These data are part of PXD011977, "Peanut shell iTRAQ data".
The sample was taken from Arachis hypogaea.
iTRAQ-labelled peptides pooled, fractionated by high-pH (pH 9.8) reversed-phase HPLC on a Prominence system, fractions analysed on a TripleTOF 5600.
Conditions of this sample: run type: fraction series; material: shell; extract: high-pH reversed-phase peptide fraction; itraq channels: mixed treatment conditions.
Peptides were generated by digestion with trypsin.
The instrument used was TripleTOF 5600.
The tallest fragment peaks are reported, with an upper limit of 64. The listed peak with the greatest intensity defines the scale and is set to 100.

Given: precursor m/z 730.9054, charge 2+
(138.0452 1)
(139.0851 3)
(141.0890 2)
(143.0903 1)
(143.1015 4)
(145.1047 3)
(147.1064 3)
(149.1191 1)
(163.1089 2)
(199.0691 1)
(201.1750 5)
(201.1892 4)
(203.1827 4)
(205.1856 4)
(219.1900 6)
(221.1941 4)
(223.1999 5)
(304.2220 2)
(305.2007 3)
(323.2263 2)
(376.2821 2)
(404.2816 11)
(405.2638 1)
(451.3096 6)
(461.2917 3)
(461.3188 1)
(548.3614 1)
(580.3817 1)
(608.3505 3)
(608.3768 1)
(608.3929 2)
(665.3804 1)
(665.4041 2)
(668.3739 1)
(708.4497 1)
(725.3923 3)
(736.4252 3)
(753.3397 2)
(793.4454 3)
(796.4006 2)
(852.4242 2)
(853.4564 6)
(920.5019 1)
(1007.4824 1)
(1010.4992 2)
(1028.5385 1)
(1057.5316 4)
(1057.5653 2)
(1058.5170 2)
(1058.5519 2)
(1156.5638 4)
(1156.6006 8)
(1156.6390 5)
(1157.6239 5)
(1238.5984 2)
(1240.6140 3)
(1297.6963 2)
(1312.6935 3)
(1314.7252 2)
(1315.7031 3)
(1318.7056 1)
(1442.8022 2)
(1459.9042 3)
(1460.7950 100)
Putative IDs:
1. (+304.21)-VGFGAGGC(+57.02)K(+304.21) | confident
PTMs: an iTRAQ 8-plex tag on the N-terminus, carbamidomethylation on C8 and an iTRAQ 8-plex tag on K9; Monoisotopic mass: 1459.8067 Da; Precursor mass error: -7.1 ppm; Explained intensity: 16%; Order not fixed by the main ion series: G2-F3, G7-C8
Peak assignments: 376.2821 is a1+; 404.2816 is b1+; 451.3096 is y1+; 580.3817 is a3+; 608.3768 is b3+; 665.4041 is b4+; 668.3739 is y3+; 725.3923 is y4+; 736.4252 is b5+; 793.4454 is b6+; 853.4564 is y6+; 1010.4992 is b8+; 1057.5316 is y8+